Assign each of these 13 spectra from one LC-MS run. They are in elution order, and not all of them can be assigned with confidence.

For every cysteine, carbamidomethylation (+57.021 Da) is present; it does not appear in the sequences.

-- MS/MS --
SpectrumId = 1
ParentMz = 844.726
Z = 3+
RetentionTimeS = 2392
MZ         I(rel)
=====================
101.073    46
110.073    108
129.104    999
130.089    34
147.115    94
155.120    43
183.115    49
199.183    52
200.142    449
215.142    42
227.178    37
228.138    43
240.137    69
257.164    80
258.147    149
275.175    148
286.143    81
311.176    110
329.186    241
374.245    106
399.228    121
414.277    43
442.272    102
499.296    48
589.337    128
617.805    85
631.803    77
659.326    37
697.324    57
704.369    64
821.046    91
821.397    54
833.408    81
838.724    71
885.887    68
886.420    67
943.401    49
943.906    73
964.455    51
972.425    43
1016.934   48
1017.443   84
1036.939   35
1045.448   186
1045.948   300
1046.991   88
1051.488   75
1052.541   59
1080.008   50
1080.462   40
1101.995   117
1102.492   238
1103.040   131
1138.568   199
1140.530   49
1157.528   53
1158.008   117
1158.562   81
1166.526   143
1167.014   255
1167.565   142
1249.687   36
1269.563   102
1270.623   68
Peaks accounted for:
* 101.073 = immonium Q
* 110.073 = immonium H
* 129.104 = y1-H2O+
* 130.089 = y1-NH3+
* 147.115 = y1+
* 183.115 = b2-NH3+
* 200.142 = b2+
* 257.164 = y2-H2O+
* 258.147 = y2-NH3+
* 275.175 = y2+
* 311.176 = b3-H2O+
* 329.186 = b3+
* 374.245 = y3+
* 414.277 = a4+
* 442.272 = b4+
* 499.296 = b5+
* 589.337 = y5+
* 631.803 = b11++
* 697.324 = b12++
* 704.369 = y6+
* 833.408 = y7+
* 885.887 = y15++
* 943.401 = y16++
* 943.906 = y16++ isotope
* 964.455 = y8+
* 1016.934 = y17++
* 1017.443 = y17++ isotope
* 1036.939 = y18-NH3++
* 1045.448 = y18++
* 1045.948 = y18++ isotope
* 1051.488 = y9+
* 1101.995 = y19++
* 1102.492 = y19++ isotope
* 1158.008 = y20-NH3++
* 1269.563 = y11+
Peptide call: AKELGFDYNSHMSSMEDSQVQK with an M+1 precursor [secure, 99%]
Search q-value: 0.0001

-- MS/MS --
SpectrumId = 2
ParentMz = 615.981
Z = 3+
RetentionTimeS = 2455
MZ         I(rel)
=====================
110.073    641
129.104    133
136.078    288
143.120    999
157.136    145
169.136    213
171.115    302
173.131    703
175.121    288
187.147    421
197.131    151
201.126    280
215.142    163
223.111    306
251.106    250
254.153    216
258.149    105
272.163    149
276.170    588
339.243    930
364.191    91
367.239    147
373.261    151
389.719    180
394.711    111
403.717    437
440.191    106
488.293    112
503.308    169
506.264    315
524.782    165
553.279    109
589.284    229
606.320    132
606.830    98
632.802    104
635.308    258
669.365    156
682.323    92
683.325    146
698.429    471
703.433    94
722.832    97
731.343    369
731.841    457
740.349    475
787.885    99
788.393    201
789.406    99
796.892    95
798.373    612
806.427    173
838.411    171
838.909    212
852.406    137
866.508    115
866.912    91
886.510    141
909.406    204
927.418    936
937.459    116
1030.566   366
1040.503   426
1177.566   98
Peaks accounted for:
* 110.073 = immonium H
* 136.078 = immonium Y
* 143.120 = a2+
* 171.115 = b2+
* 175.121 = y1+
* 187.147 = int IT-CO
* 197.131 = int IT-H2O
* 215.142 = int IT
* 254.153 = b3-H2O+
* 272.163 = b3+
* 276.170 = y2+
* 367.239 = b4-H2O+
* 394.711 = b8-H2O++
* 403.717 = b8++
* 506.264 = y4+
* 524.782 = b10++
* 589.284 = y9++
* 606.320 = b11++
* 632.802 = y10++
* 635.308 = y5+
* 669.365 = b7+
* 722.832 = y12-NH3++
* 731.343 = y12++
* 731.841 = y12++ isotope
* 787.885 = y13++
* 789.406 = b8-NH3+
* 798.373 = y6+
* 806.427 = b8+
* 838.411 = y14++
* 838.909 = y14++ isotope
* 909.406 = y7-H2O+
* 927.418 = y7+
* 1040.503 = y8+
* 1177.566 = y9+
Peptide call: GITINT(-18.01)SHIEYETETR [uncertain, 45%] / GIT(-18.01)INTSHIEYETETR [outside chance, 20%] / GITINTS(-18.01)HIEYETETR [outside chance, 5%]
The fragments leave the site open.

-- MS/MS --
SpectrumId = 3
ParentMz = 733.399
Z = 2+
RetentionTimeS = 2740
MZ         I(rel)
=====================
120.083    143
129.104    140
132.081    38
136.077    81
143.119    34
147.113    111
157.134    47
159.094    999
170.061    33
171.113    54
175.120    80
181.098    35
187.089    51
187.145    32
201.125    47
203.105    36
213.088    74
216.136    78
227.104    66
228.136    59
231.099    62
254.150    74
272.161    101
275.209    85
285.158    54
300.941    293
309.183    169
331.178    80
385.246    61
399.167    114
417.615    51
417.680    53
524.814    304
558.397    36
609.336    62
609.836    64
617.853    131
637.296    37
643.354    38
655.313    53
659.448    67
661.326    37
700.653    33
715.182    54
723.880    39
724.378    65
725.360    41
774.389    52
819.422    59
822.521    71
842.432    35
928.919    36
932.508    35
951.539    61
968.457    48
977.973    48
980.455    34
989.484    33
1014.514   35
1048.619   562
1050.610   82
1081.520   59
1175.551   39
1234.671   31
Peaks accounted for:
* 129.104 = y1-H2O+
* 136.077 = immonium Y
* 143.119 = int GL-CO
* 147.113 = y1+
* 159.094 = immonium W
* 171.113 = int GL
* 203.105 = a2+
* 213.088 = b2-H2O+
* 227.104 = int PE
* 231.099 = b2+
* 254.150 = int TGL-H2O
* 272.161 = int TGL
* 275.209 = y2+
* 385.246 = int TGLI
* 399.167 = b3-H2O+
* 524.814 = y9++
* 558.397 = y5+
* 609.336 = y10-NH3++
* 609.836 = y10-NH3++ isotope
* 617.853 = y10++
* 659.448 = y6+
* 661.326 = int PEYTGL
* 723.880 = precursor-H2O++
* 724.378 = precursor-NH3++
* 822.521 = y7+
* 951.539 = y8+
* 1048.619 = y9+
* 1234.671 = y10+
Peptide call: ETWPEYTGLIKK with an M+1 precursor [secure, 99%]
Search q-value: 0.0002

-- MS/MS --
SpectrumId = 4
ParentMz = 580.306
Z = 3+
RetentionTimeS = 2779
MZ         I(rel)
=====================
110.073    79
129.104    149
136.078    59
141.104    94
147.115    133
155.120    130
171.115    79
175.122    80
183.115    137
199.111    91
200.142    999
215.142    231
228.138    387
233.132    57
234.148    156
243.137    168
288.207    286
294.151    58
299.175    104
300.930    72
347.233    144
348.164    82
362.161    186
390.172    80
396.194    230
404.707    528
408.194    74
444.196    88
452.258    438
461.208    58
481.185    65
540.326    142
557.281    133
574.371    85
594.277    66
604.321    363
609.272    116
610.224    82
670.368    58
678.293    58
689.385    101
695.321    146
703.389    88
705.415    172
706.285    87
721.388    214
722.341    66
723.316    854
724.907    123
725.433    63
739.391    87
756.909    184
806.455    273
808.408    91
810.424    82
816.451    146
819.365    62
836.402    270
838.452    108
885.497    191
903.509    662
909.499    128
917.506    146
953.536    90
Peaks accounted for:
* 110.073 = immonium H
* 129.104 = y1-H2O+
* 147.115 = y1+
* 215.142 = a2+
* 234.148 = y2+
* 243.137 = b2+
* 347.233 = y3+
* 362.161 = b6++
* 444.196 = int PTMN
* 452.258 = y8++
* 481.185 = int N(+0.98)HNN
* 557.281 = int PTMNI
* 609.272 = b5+
* 670.368 = int PTMNIL
* 695.321 = a6+
* 706.285 = b6-NH3+
* 723.316 = b6+
* 806.455 = y7+
* 808.408 = a7+
* 836.402 = b7+
* 885.497 = y8-H2O+
* 903.509 = y8+
Peptide call: IEN(+0.98)HNNIPTMNILSK [uncertain, 55%] / IENHN(+0.98)NIPTMNILSK [outside chance, 35%]
The fragments leave the site open.

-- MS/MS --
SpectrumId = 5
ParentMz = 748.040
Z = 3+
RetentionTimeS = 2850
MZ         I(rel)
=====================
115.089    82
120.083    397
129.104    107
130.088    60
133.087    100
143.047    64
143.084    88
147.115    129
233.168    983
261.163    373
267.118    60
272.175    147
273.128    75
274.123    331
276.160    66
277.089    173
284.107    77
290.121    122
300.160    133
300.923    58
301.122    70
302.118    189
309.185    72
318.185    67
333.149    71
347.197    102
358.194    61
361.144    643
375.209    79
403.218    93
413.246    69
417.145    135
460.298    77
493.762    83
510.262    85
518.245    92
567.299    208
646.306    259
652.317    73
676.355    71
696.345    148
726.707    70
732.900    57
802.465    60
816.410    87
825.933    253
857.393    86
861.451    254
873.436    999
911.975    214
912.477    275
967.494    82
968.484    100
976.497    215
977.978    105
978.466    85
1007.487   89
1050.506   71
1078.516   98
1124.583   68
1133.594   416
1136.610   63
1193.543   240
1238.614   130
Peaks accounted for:
* 115.089 = a2+
* 129.104 = y1-H2O+
* 130.088 = y1-NH3+
* 143.084 = b2+
* 147.115 = y1+
* 276.160 = y2+
* 290.121 = b3+
* 676.355 = y11++
* 732.900 = y12++
* 825.933 = y14++
* 861.451 = y15++
* 911.975 = y16++
* 912.477 = y16++ isotope
* 967.494 = y17-H2O++
* 976.497 = y17++
* 1124.583 = y9+
* 1238.614 = y10+
Peptide call: AAM(+15.99)ETAGEIINSAELERYEK with an M+1 precursor [secure, 99%]
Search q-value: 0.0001

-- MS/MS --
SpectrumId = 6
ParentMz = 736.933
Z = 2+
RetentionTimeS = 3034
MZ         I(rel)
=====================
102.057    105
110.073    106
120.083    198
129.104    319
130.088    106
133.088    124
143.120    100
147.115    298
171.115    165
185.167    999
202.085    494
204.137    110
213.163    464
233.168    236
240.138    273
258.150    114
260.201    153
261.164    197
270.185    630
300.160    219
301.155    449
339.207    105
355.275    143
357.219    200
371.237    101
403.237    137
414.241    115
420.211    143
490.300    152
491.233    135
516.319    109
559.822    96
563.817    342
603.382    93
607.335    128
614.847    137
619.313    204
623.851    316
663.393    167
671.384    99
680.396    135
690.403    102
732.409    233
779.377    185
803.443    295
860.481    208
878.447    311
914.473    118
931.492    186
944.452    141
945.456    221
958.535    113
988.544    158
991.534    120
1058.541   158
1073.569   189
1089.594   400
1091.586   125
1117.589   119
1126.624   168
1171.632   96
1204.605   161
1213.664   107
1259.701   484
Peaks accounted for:
* 102.057 = immonium E
* 129.104 = y1-H2O+
* 130.088 = y1-NH3+
* 147.115 = y1+
* 185.167 = a2+
* 213.163 = b2+
* 260.201 = y2+
* 270.185 = b3+
* 371.237 = y3-H2O+
* 603.382 = y5+
* 860.481 = y7+
* 988.544 = y8+
* 1089.594 = y9+
* 1259.701 = y11+
Peptide call: IVGLTQQELTELK with an M+1 precursor [secure, 99%]
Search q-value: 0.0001

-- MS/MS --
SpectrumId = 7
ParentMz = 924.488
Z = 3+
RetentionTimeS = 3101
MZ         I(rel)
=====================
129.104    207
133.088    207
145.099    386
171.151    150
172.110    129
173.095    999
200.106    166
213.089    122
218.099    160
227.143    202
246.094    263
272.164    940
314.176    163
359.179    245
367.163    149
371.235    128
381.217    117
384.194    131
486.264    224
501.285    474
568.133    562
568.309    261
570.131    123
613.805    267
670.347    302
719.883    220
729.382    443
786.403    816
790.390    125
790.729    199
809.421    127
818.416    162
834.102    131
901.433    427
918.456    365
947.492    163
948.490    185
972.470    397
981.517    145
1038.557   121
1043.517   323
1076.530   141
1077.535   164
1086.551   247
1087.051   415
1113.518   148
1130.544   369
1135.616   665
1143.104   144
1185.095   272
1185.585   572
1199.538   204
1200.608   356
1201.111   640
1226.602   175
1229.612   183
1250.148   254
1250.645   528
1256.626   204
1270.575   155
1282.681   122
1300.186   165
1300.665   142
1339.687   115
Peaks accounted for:
* 129.104 = y1-H2O+
* 145.099 = a2+
* 173.095 = b2+
* 272.164 = b3+
* 314.176 = int VVD
* 359.179 = int FPGG
* 371.235 = b4+
* 486.264 = b5+
* 568.309 = y11++
* 809.421 = b15-H2O++
* 818.416 = b15++
* 1038.557 = y10+
* 1077.535 = y20-H2O++
* 1086.551 = y20++
* 1087.051 = b21-NH3++
* 1135.616 = y11+
* 1143.104 = y21++
* 1200.608 = y22++
* 1201.111 = y22++ isotope
* 1250.148 = y23++
* 1250.645 = y23++ isotope
* 1282.681 = y12+
Peptide call: TAVVDISNDAMKDKFPGGETLTYGLK with an M+1 precursor [probable, 90%]
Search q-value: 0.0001

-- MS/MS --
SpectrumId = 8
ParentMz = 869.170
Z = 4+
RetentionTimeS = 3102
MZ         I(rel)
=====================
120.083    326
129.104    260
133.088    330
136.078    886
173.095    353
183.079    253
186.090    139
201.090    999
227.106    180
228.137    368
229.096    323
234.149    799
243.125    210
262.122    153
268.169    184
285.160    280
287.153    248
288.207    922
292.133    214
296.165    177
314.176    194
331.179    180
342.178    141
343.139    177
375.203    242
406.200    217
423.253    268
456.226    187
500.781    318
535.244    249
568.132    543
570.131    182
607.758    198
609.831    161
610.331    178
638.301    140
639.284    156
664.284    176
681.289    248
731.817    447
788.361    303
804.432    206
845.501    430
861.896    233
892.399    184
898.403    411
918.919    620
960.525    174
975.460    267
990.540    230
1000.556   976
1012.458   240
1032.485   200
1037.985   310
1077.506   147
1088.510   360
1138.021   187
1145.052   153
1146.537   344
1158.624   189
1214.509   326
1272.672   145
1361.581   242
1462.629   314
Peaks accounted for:
* 136.078 = immonium Y
* 186.090 = b2+
* 285.160 = b3+
* 288.207 = y2+
* 892.399 = b8+
* 1037.985 = y18++
* 1088.510 = y19++
* 1145.052 = y20++
Peptide call: QGVSPEMYYQLTGTTEEDLHKQM(+15.99)EADADIR with an M+2 precursor [uncertain, 60%]

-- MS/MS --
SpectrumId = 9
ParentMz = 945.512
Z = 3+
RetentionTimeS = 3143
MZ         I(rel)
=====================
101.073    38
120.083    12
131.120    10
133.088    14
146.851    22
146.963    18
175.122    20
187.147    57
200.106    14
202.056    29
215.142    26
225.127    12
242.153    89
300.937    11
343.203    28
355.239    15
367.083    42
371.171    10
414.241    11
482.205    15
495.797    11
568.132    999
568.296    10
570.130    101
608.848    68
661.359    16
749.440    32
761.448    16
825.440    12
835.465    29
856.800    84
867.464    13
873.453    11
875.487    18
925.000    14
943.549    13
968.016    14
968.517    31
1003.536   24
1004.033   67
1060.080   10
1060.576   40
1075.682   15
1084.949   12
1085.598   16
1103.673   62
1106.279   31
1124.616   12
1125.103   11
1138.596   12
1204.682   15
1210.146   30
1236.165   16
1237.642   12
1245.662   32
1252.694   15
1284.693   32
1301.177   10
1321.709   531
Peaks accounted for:
* 101.073 = immonium Q
* 120.083 = immonium F
* 175.122 = y1+
* 187.147 = a2+
* 215.142 = b2+
* 343.203 = b3+
* 414.241 = b4+
* 943.549 = y8+
* 968.016 = y17++
* 968.517 = y17++ isotope
* 1003.536 = y18++
* 1004.033 = y18++ isotope
* 1060.080 = y19++
* 1060.576 = y19++ isotope
* 1236.165 = y23-H2O++
Peptide call: TLQAGNQIASSINNTDFLGNKVEQIR with an M+3 precursor [uncertain, 60%] / TLQAGN(+0.98)QIASSINNTDFLGNKVEQIR with an M+2 precursor [outside chance, 10%] / TLQAGNQIASSIN(+0.98)NTDFLGNKVEQIR with an M+2 precursor [outside chance, 5%] / TLQAGNQIASSINN(+0.98)TDFLGNKVEQIR with an M+2 precursor [outside chance, 5%]
Either deamidation, or the instrument picked a heavier isotope.

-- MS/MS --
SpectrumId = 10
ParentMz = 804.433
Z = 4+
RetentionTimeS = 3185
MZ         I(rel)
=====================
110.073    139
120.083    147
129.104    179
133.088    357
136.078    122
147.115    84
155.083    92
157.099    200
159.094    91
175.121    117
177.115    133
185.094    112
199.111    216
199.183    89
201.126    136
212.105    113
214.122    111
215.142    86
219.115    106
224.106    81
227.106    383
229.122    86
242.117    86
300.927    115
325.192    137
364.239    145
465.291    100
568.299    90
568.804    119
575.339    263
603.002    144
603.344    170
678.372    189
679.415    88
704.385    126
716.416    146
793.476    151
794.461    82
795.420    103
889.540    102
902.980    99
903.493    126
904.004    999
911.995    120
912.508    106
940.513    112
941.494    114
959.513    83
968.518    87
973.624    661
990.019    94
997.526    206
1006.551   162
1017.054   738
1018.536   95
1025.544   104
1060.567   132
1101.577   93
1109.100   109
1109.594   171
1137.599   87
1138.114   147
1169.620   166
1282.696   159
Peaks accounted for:
* 110.073 = immonium H
* 120.083 = immonium F
* 129.104 = int VG-CO
* 136.078 = immonium Y
* 155.083 = int GP
* 157.099 = int VG
* 175.121 = y1+
* 185.094 = int PS
* 199.111 = int PE-CO
* 199.183 = a2+
* 201.126 = int TV
* 212.105 = int PN
* 215.142 = int TL
* 224.106 = int GPS-H2O
* 227.106 = int PE
* 242.117 = int GPS
* 325.192 = int PNL
* 364.239 = b3+
* 465.291 = b4+
* 575.339 = y5+
* 603.002 = y16+++
* 678.372 = y18+++
* 679.415 = b6+
* 704.385 = y6+
* 793.476 = b7+
* 904.004 = y16++
* 912.508 = a8+
* 940.513 = b8+
* 959.513 = y17-H2O++
* 968.518 = y17++
* 997.526 = b9+
* 1006.551 = y9+
* 1017.054 = y18++
* 1060.567 = y19++
* 1109.100 = y20++
* 1109.594 = y20++ isotope
* 1137.599 = y21++
* 1169.620 = y10+
* 1282.696 = y11+
Peptide call: ILHTLTNM(+15.99)GPSPEPNLTVLYSSKEPVGFR with an M+1 precursor [secure, 99%]
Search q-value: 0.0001

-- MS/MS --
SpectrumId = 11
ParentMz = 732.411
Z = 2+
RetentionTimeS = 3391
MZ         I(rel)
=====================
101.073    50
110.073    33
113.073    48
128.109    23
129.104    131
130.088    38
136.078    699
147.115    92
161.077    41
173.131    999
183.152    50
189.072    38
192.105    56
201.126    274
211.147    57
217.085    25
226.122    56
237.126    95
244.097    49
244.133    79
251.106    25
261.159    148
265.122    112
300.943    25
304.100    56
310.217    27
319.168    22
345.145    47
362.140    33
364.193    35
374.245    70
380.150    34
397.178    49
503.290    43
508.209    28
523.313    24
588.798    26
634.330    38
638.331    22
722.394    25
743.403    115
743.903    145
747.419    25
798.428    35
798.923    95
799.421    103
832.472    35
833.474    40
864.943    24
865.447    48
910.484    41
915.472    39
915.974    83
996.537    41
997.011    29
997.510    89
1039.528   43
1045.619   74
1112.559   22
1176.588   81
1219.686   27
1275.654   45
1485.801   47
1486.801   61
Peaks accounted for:
* 129.104 = y1-H2O+
* 130.088 = y1-NH3+
* 147.115 = y1+
* 226.122 = b3-H2O+
* 244.133 = b3+
* 364.193 = y3-NH3+
* 523.313 = y9++
* 722.394 = y6+
* 1045.619 = y9+
* 1219.686 = y11+
Peptide call: SGVSSPLINNLFSK with an M+1 precursor [favoured, 65%]

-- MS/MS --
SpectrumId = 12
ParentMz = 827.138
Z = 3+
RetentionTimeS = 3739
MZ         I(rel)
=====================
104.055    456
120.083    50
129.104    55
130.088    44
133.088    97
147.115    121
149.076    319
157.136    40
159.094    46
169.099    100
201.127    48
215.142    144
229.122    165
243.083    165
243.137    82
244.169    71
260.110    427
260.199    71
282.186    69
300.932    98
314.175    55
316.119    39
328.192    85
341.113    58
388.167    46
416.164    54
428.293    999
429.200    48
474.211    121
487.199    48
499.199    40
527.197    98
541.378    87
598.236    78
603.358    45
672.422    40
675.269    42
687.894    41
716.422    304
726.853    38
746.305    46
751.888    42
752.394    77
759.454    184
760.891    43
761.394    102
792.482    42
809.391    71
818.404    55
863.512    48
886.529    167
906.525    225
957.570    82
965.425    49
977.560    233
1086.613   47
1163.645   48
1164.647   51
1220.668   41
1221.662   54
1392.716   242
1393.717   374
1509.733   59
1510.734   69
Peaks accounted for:
* 104.055 = immonium M
* 201.127 = a2+
* 229.122 = b2+
* 328.192 = b3+
* 687.894 = b13-H2O++
* 716.422 = y6+
* 886.529 = y8+
* 957.570 = y9+
* 1086.613 = y10+
Peptide call: DLVPPKELVQATTEAGIPLIMSR with an M+1 precursor [probable, 85%]
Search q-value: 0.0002

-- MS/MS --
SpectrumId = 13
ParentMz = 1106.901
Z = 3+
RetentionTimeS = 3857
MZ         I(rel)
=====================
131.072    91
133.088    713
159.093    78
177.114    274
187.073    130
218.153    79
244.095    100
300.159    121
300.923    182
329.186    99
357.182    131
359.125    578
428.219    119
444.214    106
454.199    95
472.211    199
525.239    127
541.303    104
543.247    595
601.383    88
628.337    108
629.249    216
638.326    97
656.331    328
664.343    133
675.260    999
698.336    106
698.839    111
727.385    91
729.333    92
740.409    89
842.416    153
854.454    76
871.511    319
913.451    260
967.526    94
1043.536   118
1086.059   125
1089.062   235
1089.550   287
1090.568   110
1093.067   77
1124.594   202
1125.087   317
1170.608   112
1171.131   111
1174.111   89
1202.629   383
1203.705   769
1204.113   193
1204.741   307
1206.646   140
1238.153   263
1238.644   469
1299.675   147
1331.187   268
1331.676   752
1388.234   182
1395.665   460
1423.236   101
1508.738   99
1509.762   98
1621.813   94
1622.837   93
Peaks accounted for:
* 159.093 = immonium W
* 187.073 = b2+
* 218.153 = y2+
* 244.095 = b3+
* 300.159 = int DIA
* 357.182 = int AGDI
* 359.125 = b4+
* 444.214 = a5+
* 454.199 = b5-H2O+
* 472.211 = b5+
* 525.239 = b6-H2O+
* 543.247 = b6+
* 628.337 = a7+
* 638.326 = b7-H2O+
* 656.331 = b7+
* 664.343 = y6+
* 698.336 = y12++
* 698.839 = y12++ isotope
* 842.416 = b8+
* 913.451 = b9+
* 1089.062 = y20++
* 1174.111 = y22++
* 1202.629 = y23++
* 1238.153 = y24++
* 1238.644 = y24++ isotope
* 1331.187 = y25++
* 1395.665 = y12+
* 1423.236 = y27++
* 1508.738 = y13+
Peptide call: DAGDIALWAGVAGGAEQIIIPEKDFDM(+15.99)AEVAK with an M+2 precursor [probable, 90%]
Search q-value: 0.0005

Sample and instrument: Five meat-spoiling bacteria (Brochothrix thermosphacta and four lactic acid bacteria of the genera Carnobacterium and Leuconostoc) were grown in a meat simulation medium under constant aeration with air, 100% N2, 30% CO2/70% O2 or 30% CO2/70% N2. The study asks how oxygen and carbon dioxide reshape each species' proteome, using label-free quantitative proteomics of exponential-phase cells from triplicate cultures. Protease: trypsin. The fragmentation method was HCD, and the measurements were made on Q Exactive HF-X.